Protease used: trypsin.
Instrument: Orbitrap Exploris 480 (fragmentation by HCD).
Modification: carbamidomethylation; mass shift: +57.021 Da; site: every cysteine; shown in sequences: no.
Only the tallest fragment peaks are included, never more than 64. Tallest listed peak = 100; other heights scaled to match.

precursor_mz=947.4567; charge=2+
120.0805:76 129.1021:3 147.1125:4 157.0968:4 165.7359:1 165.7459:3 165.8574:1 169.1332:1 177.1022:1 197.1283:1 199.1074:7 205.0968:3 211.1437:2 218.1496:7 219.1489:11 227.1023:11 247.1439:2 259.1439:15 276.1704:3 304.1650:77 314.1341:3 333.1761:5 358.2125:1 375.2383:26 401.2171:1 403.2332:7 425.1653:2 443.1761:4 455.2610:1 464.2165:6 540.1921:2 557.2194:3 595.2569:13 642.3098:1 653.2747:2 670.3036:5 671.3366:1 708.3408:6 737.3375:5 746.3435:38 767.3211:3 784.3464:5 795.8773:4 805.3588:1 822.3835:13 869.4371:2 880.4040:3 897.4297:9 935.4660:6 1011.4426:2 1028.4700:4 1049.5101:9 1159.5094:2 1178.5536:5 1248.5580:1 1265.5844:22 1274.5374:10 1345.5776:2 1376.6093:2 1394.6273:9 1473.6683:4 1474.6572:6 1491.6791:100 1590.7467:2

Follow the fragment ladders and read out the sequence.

Precursor record: m/z 947.4567 | charge 2+ | neutral mass 1892.899 Da.

y ladder from the C-terminus, baseline water + proton = 19.018:
y1 147.1125: +128.0947 = K
y2 218.1496: +71.0371 = A
y3 333.1761: +115.0265 = D
y4 464.2165: +131.0404 = M
y5 595.2569: +131.0404 = M
y6 708.3408: +113.0839 = L/I
y7 822.3835: +114.0427 = N
y8 935.4660: +113.0825 = L/I
y9 1049.5101: +114.0441 = N
y10 1178.5536: +129.0435 = E
y11 1265.5844: +87.0308 = S
y12 1394.6273: +129.0429 = E
y13 1491.6791: +97.0518 = P
y14 1590.7467: +99.0676 = V
Mass difference, last y ion to MH+: 303.16 = possibly F + R (order not shown)

b ladder, read from the N-terminal end, beginning with a proton (1.007):
b ion 157.0968: +156.0895 = possibly R, or G + V (order not shown)
b ion 304.1650: +147.0682 = F
b ion 403.2332: +99.0682 = V

Partial sequence: [156.0895 Da]FVPESENLNLMMDAK. Each L may be isoleucine.

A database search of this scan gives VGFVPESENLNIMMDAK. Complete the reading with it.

VG accounts for the 156.0895 gap (calc. 156.090).
Total: 1892.901 Da calculated, 1892.899 Da from the precursor.

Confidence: 0.99
Interpreted peaks: [(147.1125, "y1 +K"), (218.1496, "y2 +A"), (333.1761, "y3 +D"), (464.2165, "y4 +M"), (595.2569, "y5 +M"), (708.3408, "y6 +I"), (822.3835, "y7 +N"), (935.4660, "y8 +L"), (1049.5101, "y9 +N"), (1178.5536, "y10 +E"), (1265.5844, "y11 +S"), (1394.6273, "y12 +E"), (1491.6791, "y13 +P"), (746.3435, "y13²⁺"), (1590.7467, "y14 +V"), (795.8773, "y14²⁺"), (157.0968, "b2 +VG"), (304.1650, "b3 +F"), (403.2332, "b4 +V"), (805.3588, "y7-NH3"), (1248.5580, "y11-NH3"), (1376.6093, "y12-H2O"), (1473.6683, "y13-H2O"), (1474.6572, "y13-NH3"), (737.3375, "y13-H2O²⁺"), (129.1021, "a2"), (276.1704, "a3"), (375.2383, "a4"), (169.1332, "int VP-CO"), (177.1022, "int GF-CO"), (197.1283, "int VP"), (199.1074, "int PE-CO"), (205.0968, "int GF"), (219.1489, "int FV-CO"), (227.1023, "int PE"), (247.1439, "int FV"), (314.1341, "int PES"), (401.2171, "int GFVP"), (443.1761, "int PESE"), (455.2610, "int NLNI"), (557.2194, "int PESEN"), (670.3036, "int PESENL"), (120.0805, "immonium F")]